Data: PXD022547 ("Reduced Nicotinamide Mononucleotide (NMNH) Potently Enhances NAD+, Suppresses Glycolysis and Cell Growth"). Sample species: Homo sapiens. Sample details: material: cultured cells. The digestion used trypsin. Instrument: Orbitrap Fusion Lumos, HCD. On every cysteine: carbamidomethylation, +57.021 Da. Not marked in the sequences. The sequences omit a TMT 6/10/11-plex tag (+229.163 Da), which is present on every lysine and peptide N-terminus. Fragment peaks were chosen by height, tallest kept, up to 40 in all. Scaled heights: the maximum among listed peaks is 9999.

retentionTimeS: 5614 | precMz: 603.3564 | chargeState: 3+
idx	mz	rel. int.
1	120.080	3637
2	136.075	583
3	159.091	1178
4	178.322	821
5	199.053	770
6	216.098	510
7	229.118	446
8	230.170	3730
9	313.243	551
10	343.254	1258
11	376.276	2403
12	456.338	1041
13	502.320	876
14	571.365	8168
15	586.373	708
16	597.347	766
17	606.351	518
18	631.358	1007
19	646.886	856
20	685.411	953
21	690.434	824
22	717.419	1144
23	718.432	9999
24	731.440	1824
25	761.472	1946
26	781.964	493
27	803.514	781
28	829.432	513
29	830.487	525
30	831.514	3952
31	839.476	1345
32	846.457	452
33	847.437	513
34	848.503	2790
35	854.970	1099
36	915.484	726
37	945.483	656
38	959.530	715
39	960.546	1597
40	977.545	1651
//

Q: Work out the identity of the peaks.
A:
| m/z | ion |
|---|---|
| 120.080 | F immonium |
| 216.098 | internal TN |
| 229.118 | y2-NH3 |
| 230.170 | whole tag |
| 343.254 | b1 |
| 456.338 | b2 |
| 502.320 | internal SGK |
| 571.365 | b3 |
| 631.358 | internal ESGK |
| 690.434 | a4 |
| 718.432 | b4 |
| 731.440 | b9++ |
| 761.472 | y5 |
| 781.964 | b10++ |
| 830.487 | y6-H2O |
| 831.514 | b5 |
| 848.503 | y6 |
| 959.530 | y7-H2O |
| 977.545 | y7 |

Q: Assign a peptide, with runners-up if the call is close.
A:
1. LIDFLESGKTNL - 0.99